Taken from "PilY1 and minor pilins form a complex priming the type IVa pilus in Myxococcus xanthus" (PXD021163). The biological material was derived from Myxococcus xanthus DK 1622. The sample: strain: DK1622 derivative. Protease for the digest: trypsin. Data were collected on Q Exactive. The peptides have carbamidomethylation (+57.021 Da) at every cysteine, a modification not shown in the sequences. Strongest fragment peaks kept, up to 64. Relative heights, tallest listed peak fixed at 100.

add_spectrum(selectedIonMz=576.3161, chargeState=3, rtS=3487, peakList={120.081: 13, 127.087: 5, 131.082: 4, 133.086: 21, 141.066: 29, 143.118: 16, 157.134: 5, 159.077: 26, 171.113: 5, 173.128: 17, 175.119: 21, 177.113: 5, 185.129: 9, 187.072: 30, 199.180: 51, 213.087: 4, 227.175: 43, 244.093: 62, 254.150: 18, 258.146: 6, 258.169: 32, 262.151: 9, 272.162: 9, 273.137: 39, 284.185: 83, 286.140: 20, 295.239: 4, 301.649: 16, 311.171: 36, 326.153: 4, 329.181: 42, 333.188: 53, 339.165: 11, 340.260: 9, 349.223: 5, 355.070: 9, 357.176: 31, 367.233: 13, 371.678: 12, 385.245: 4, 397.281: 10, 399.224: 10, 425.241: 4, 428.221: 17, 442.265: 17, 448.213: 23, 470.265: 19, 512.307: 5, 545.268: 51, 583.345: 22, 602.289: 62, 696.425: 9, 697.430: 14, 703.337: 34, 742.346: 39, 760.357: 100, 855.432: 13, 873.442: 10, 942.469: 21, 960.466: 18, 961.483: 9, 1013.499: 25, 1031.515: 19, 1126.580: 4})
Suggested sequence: ADGLILIASLGTGPDASR
Estimated confidence: 0.99
Next best: none in contention
Modifications: none
Monoisotopic mass: 1725.9261 Da
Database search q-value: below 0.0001
Peaks accounted for: 175.119 y1, 262.151 y2, 333.188 y3, 448.213 y4, 545.268 y5, 273.137 y5²⁺, 602.289 y6, 301.649 y6²⁺, 703.337 y7, 760.357 y8, 873.442 y9, 960.466 y10, 1031.515 y11, 187.072 b2, 244.093 b3, 357.176 b4, 470.265 b5, 583.345 b6, 696.425 b7, 742.346 y8-H2O, 371.678 y8-H2O²⁺, 855.432 y9-H2O, 428.221 y9-H2O²⁺, 942.469 y10-H2O, 1013.499 y11-H2O, 1126.580 y12-H2O, 339.165 b4-H2O, 159.077 a2, 329.181 a4, 442.265 a5, 143.118 GL-CO internal, 157.134 IA-CO internal, 171.113 GL internal, 185.129 IA internal, 199.180 LI-CO internal, 213.087 PD internal, 227.175 LI internal, 254.150 IAS-H2O internal, 258.146 SLG internal, 272.162 IAS internal, 286.140 DGL internal, 340.260 LIL internal, 385.245 LIAS internal, 397.281 GLIL internal, 399.224 DGLI internal